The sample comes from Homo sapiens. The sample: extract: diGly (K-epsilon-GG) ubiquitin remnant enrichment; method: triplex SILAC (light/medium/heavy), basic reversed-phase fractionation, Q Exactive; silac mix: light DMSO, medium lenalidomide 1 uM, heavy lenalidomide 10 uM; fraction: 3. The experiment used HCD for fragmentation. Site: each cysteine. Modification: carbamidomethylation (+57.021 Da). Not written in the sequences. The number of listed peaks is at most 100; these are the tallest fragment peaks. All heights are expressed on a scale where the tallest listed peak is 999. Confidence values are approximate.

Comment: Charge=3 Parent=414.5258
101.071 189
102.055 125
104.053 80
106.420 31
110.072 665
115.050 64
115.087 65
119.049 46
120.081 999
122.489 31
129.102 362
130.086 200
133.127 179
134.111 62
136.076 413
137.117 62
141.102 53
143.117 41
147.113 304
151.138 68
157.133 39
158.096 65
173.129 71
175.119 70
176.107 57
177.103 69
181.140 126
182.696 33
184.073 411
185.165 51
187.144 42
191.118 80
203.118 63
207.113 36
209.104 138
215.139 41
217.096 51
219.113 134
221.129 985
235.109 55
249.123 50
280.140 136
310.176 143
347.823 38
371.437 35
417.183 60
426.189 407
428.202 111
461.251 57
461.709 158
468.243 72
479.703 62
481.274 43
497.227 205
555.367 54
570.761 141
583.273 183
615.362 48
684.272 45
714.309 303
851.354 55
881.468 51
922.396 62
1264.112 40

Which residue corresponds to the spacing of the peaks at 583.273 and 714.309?
The residue mass of methionine (M) is 131.040, which matches the gap of 131.036.

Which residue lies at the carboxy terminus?
The residue is lysine (K).

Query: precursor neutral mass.
Mass (neutral) 1240.556 Da, computed as (m/z − 1.00728) × 3.

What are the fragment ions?
* 120.081 = imm(F)
* 221.129 = a2+
* 110.072 = imm(H)
* 136.076 = imm(Y)
* 426.189 = y7++
* 129.102 = y1-H2O+
* 147.113 = y1+
* 714.309 = y6+
* 497.227 = y9++
* 130.086 = y1-NH3+
* 583.273 = y5+
* 461.709 = y8++
* 310.176 = y2+
* 570.761 = y10++
* 209.104 = int(AH)
* 280.140 = int(AAH)
* 219.113 = int(FA)
* 104.053 = imm(M)
* 191.118 = int(FA-CO)
* 468.243 = y4+
* 417.183 = y7-H2O++
* 249.123 = b2+

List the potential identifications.
TFAAHMDGTYK - firm